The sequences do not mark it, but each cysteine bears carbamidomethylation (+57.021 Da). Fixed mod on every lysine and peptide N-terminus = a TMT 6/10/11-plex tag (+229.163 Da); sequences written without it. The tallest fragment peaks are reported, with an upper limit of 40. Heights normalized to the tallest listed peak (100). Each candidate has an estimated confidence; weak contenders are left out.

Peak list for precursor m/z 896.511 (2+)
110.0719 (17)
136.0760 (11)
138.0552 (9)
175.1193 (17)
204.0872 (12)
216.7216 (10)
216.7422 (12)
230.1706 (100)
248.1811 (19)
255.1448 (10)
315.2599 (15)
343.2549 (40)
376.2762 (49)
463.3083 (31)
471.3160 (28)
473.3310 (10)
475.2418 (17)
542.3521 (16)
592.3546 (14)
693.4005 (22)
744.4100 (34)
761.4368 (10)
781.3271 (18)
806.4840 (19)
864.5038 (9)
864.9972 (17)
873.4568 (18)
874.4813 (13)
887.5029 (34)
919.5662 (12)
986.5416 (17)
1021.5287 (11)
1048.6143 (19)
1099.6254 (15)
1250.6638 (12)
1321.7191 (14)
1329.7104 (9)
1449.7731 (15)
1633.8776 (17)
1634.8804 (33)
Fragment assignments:
230.1706,intact tag
315.2599,a1
343.2549,b1
376.2762,y1
463.3083,y2
471.3160,b2
542.3521,b3
592.3546,y3
693.4005,y4
744.4100,b5
806.4840,y5
873.4568,b6
887.5029,p-H2O^2
919.5662,y6
986.5416,b7
1048.6143,y7
1099.6254,b8
1250.6638,y9
1321.7191,y10
1329.7104,b10
1449.7731,y11
Sequences that fit: {"LQASDELLTESK": "99%"}
Molecular formula: C72[13C]8H136N16[15N]2O27; Monoisotopic mass: 1791.0031 Da; Intensity explained: 66%; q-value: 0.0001; Measured neutral mass: 1791.007 Da; Order not fixed by the main ion series: S4-D5

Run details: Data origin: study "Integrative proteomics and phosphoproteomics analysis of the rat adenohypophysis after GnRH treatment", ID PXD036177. The sample originates from Rattus norvegicus. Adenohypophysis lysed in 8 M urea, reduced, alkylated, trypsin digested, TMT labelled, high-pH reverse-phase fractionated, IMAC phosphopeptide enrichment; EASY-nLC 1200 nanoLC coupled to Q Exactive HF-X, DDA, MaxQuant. The sample: material: adenohypophysis; multiplexed conditions: negative control and GnRH (gonadorelin) treated. The sample was digested using trypsin. How were the ions fragmented? By HCD.